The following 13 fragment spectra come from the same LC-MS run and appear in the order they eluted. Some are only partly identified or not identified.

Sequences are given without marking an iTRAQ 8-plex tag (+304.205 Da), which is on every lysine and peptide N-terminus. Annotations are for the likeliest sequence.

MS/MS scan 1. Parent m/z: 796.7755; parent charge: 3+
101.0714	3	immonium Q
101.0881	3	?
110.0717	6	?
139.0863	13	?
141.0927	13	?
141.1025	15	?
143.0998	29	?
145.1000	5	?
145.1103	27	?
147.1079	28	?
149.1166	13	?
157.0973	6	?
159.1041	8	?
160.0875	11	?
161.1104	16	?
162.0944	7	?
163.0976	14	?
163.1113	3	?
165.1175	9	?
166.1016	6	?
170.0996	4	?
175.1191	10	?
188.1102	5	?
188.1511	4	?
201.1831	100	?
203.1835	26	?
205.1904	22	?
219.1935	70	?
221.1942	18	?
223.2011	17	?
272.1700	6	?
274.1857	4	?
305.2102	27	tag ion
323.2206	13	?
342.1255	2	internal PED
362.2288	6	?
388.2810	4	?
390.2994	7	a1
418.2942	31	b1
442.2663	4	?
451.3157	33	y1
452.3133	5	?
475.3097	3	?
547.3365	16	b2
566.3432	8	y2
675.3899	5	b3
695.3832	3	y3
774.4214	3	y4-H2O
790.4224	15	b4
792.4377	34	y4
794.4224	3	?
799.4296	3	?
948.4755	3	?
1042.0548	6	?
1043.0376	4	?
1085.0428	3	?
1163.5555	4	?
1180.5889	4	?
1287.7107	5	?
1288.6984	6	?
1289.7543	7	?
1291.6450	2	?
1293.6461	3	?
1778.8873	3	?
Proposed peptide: IEQDGTTNKPEDK picked at isotope +1
Estimated confidence: good, 90%
Runners-up: IEQDGTTN[Deamidated]KPEDK, speculative, 5%
A deamidated peptide is hard to tell from a heavier isotope of the unmodified one.

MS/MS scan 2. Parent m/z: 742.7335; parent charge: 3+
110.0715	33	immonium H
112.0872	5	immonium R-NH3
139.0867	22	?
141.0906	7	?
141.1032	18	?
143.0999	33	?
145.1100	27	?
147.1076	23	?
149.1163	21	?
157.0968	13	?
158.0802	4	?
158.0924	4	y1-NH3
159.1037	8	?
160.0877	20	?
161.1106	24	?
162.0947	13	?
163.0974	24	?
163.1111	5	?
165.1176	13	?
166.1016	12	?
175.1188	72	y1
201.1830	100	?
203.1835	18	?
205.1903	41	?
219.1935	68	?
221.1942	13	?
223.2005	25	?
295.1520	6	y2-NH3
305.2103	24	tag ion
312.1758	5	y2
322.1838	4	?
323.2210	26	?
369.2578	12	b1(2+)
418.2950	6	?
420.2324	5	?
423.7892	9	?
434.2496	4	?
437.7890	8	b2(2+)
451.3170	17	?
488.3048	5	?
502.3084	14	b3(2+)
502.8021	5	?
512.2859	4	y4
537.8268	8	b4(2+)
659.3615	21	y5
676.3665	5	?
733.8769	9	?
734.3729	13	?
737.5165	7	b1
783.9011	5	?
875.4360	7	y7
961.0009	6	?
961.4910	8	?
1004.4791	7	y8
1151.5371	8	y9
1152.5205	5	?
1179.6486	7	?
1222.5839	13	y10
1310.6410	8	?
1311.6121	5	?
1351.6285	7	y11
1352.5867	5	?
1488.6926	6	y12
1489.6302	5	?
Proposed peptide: KHEAFETDFTVHR picked at isotope +1
Estimated confidence: firm, 99%
Runners-up: -

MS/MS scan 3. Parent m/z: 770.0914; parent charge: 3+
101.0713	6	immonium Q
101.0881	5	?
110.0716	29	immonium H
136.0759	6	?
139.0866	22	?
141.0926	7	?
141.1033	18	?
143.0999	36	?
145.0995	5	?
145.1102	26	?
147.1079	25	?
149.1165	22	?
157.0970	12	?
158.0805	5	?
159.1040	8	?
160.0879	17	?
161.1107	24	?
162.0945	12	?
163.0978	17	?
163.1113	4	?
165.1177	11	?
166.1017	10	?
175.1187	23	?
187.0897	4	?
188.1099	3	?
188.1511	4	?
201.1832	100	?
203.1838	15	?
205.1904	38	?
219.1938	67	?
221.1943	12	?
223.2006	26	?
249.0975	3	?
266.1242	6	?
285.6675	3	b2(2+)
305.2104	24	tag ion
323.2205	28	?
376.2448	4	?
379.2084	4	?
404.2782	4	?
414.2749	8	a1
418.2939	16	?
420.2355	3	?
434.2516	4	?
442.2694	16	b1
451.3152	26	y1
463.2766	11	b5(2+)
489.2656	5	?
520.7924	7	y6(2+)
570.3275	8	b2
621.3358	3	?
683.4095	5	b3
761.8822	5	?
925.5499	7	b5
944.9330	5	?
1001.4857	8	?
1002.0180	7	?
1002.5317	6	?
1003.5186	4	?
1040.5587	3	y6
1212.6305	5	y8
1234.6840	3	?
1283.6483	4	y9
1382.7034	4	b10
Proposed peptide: HQIIEVAGDDNFGRK picked at isotope +1
Estimated confidence: good, 85%
Runners-up: -

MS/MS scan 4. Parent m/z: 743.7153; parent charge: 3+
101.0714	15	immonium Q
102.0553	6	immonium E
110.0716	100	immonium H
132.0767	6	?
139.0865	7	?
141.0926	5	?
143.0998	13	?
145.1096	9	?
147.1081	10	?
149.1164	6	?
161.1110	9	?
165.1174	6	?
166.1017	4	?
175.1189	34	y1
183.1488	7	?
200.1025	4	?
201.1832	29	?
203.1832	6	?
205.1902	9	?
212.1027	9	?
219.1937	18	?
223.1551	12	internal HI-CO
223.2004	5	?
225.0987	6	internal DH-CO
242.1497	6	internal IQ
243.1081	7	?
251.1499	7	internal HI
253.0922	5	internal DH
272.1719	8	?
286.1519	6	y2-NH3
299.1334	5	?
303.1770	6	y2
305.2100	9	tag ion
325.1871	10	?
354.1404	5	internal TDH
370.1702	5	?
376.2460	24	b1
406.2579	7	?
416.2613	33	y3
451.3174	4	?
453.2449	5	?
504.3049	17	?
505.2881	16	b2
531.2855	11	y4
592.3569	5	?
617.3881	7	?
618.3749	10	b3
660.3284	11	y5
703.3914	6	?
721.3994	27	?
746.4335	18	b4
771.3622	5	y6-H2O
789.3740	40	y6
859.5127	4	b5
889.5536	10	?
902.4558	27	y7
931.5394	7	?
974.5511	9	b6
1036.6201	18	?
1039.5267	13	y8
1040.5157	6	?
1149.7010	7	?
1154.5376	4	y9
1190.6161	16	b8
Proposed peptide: AQ[Deamidated]IQLDTDHIEEDIQR
Estimated confidence: tentative, 55%
Runners-up: AQIQ[Deamidated]LDTDHIEEDIQR, tentative, 45%
Same sequence; the site is what is uncertain.

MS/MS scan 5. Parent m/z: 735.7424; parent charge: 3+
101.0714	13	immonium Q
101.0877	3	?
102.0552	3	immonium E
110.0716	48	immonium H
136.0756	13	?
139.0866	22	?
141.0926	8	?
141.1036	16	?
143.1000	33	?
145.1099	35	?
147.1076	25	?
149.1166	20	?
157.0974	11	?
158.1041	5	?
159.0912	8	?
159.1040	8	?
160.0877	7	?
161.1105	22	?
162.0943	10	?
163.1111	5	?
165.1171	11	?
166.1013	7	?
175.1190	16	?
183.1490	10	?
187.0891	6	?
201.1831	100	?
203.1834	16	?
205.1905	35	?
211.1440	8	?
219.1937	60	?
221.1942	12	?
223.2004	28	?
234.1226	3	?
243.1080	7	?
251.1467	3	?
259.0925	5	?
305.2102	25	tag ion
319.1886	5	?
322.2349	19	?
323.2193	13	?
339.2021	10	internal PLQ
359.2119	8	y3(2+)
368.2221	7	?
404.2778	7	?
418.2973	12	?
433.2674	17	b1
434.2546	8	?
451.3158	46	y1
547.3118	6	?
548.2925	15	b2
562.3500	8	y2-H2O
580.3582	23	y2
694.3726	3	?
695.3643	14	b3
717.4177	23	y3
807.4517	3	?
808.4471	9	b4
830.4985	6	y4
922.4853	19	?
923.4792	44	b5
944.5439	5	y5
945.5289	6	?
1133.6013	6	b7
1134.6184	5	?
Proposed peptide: QN[Deamidated]FIDPLQNLHEK
Estimated confidence: fair, 75%
Runners-up: Q[Deamidated]NFIDPLQNLHEK, speculative, 20%
Same sequence; the site is what is uncertain.

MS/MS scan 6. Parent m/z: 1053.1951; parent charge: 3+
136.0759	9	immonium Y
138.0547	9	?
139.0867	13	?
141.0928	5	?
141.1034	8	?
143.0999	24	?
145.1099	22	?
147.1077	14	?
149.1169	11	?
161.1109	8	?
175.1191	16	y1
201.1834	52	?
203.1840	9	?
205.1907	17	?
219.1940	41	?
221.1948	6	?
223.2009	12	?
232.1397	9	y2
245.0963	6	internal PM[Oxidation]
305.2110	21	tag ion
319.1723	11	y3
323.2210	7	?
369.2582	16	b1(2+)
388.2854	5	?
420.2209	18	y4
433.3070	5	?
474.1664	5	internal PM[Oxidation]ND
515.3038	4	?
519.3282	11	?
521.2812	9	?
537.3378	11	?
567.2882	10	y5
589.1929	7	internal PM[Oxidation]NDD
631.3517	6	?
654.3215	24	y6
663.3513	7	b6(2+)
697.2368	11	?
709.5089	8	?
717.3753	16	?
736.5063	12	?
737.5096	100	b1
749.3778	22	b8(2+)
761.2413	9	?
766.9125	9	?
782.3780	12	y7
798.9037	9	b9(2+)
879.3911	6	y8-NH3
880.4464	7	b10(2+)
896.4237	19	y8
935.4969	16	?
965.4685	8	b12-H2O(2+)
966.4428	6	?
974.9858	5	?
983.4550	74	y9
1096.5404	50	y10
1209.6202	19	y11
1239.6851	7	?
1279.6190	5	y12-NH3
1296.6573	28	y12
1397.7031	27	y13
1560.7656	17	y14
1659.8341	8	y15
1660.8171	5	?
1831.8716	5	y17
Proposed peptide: KPM[Oxidation]NDDGDVYTSLLSNQSFTSGR picked at isotope +1
Estimated confidence: firm, 99%
Runners-up: -

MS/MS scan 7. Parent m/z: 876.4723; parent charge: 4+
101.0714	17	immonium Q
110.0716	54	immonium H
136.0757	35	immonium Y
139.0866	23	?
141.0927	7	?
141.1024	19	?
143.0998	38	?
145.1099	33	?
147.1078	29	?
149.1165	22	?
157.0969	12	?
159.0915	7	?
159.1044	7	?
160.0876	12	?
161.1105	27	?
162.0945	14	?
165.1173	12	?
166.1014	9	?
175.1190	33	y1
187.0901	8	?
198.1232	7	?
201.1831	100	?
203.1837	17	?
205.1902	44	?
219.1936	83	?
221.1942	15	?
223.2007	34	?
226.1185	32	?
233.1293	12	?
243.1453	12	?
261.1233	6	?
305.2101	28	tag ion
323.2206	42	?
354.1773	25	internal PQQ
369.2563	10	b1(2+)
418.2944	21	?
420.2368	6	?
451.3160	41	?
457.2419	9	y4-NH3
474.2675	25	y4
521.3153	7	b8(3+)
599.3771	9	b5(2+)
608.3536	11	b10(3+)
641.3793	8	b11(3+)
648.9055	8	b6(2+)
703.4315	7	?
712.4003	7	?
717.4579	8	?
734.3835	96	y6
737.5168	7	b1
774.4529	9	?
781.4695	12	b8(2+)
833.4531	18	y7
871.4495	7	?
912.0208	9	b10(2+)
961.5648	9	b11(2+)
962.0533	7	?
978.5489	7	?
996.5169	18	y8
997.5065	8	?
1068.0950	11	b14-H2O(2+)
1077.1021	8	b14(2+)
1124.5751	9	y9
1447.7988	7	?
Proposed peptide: KFLAEVHQFNVSGSPQQYVPYPTTR picked at isotope +1
Estimated confidence: good, 90%
Runners-up: -

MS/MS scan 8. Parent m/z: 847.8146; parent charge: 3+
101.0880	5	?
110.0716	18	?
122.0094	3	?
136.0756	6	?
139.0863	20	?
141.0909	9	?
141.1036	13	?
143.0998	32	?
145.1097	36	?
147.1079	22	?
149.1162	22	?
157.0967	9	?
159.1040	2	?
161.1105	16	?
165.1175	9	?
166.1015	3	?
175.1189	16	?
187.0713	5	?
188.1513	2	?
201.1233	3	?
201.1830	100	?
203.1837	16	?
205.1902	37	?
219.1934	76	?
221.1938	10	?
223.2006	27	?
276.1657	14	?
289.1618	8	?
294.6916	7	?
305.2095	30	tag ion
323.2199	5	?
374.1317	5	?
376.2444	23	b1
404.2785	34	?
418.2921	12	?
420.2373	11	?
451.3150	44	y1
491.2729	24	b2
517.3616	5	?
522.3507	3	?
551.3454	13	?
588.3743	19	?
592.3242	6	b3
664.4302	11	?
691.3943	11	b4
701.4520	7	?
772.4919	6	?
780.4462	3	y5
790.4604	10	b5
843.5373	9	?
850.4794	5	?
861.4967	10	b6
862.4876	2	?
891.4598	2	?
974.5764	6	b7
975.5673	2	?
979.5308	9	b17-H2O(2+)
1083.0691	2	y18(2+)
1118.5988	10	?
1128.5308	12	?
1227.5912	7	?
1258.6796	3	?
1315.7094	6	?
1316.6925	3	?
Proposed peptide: ADTVVALISVTDRDSGANK picked at isotope +1
Estimated confidence: firm, 98%
Runners-up: -

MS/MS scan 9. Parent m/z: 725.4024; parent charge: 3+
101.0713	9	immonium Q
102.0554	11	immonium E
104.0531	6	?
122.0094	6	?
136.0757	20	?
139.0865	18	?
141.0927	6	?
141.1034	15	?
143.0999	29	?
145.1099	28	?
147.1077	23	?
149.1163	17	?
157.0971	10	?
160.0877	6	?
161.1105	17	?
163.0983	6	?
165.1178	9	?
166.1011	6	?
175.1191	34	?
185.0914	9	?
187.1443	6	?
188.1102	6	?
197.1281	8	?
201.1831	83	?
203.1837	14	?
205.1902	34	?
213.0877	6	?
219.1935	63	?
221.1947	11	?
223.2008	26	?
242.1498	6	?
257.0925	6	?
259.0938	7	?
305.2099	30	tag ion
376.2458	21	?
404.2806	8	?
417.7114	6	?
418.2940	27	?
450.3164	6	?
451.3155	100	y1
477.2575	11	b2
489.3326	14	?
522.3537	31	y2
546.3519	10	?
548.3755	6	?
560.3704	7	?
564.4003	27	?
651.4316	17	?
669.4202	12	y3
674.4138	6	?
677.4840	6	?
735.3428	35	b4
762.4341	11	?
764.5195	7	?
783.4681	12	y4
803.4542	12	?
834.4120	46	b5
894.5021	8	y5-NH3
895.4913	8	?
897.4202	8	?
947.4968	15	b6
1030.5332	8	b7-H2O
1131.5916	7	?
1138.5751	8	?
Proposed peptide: GDEEVITTLQNFAK picked at isotope +1
Estimated confidence: good, 95%
Runners-up: -

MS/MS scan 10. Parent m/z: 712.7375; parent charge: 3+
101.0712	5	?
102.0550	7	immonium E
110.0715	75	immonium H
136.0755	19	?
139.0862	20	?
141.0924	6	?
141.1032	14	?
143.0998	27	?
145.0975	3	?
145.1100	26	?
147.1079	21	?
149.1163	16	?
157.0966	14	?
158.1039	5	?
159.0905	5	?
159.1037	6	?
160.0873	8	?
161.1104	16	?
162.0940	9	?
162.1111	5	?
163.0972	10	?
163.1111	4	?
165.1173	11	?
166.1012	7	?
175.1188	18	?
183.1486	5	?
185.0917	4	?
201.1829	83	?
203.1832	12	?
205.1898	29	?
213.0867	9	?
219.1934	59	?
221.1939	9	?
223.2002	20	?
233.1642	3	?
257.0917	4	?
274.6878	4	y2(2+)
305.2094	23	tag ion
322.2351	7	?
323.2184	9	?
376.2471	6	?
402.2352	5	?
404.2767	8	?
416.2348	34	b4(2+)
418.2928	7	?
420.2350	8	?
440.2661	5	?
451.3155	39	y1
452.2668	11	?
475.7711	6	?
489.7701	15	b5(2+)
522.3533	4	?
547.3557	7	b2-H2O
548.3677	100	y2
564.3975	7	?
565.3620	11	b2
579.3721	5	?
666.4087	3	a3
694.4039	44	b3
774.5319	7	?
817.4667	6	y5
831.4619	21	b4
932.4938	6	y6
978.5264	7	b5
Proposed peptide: FLEHFILN[Deamidated]GPDPK
Estimated confidence: good, 90%
Runners-up: -

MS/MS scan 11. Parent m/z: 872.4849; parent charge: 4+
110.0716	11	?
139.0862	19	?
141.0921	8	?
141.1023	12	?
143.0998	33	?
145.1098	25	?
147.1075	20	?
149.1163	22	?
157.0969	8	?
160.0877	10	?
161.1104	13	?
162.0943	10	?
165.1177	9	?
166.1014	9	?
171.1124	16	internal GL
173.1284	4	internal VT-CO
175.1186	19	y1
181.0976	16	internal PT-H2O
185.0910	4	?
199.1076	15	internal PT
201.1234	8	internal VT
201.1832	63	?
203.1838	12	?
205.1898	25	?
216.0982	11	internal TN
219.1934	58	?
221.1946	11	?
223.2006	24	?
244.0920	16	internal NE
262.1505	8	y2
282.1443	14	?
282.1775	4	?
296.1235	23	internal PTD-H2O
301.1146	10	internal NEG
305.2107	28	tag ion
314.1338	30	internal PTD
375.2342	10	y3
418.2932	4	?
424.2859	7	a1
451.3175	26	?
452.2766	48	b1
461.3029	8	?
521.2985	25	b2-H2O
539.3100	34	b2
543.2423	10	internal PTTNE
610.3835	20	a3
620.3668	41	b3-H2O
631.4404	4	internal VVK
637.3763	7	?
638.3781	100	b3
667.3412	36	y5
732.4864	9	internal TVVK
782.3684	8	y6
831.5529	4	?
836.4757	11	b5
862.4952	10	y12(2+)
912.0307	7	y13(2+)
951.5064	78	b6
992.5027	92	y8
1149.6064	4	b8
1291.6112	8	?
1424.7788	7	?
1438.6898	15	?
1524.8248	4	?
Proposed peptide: FSVPTDPTTNEGLVTVVKPIDYEISR picked at isotope +1
Estimated confidence: good, 95%
Runners-up: -

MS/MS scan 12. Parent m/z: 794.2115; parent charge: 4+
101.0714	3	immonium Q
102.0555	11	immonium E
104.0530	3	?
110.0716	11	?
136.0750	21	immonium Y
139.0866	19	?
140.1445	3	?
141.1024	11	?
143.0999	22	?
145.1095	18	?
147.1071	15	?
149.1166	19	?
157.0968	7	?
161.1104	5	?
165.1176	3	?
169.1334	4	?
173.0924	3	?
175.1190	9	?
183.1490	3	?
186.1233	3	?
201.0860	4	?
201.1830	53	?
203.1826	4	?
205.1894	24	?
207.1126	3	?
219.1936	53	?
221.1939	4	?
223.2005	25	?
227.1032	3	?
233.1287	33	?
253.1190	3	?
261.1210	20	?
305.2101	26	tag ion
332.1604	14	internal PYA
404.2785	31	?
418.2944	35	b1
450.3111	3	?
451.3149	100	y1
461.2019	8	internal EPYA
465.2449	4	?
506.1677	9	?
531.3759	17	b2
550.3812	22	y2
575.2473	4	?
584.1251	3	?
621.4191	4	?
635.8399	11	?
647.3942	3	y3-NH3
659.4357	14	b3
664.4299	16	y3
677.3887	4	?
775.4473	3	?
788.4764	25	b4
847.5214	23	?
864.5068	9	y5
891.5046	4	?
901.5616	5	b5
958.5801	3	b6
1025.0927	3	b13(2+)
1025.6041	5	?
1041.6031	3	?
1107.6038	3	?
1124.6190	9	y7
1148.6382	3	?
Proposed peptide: LIQELGTVKDTLEPYAENVK picked at isotope +1
Estimated confidence: firm, 99%
Runners-up: -

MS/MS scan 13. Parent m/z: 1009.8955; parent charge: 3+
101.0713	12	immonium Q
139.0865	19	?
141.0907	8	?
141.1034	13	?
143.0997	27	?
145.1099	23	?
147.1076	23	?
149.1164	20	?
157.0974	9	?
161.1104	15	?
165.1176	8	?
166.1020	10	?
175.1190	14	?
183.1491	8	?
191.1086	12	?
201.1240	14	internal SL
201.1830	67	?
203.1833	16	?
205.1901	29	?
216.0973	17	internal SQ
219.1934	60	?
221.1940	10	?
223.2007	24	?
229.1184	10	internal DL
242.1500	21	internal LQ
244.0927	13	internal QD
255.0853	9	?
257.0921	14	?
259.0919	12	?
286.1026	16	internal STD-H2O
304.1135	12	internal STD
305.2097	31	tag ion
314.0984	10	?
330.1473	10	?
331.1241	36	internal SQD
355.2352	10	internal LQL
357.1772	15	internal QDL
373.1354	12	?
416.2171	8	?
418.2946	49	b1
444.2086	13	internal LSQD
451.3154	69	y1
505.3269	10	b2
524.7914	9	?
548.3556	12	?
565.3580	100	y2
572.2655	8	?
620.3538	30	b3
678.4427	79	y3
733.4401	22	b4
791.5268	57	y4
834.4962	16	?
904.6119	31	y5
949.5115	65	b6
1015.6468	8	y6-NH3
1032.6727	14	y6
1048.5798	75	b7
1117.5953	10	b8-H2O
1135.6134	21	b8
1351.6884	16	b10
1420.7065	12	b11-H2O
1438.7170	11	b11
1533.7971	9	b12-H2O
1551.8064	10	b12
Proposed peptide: LSDLTDVSTDSLSQDLQLLINK picked at isotope +1
Estimated confidence: firm, 98%
Runners-up: -

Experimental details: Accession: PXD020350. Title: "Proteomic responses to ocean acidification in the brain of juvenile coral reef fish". The material is from Acanthochromis polyacanthus. The study examines how elevated CO2 (short-term, long-term developmental and inter-generational exposure) affects the brain proteome of 5-week-old juvenile spiny damselfish whose parents were either behaviourally sensitive or tolerant to elevated CO2. Pools of three brains per treatment and parental phenotype were labelled with iTRAQ 8-plex, giving two experiments (two family lines) each mixing four CO2 treatments for two parental phenotypes. Sample details: material: whole brain; time: juvenile, 5 weeks old; extract: protein, tryptic peptides, SCX fractionated; mixed channels: control and elevated CO2 (short-term, long-term, inter-generational) for sensitive and tolerant parental phenotypes. Proteolysis was carried out with trypsin. The mass spectrometer used for acquisition was Q Exactive HF.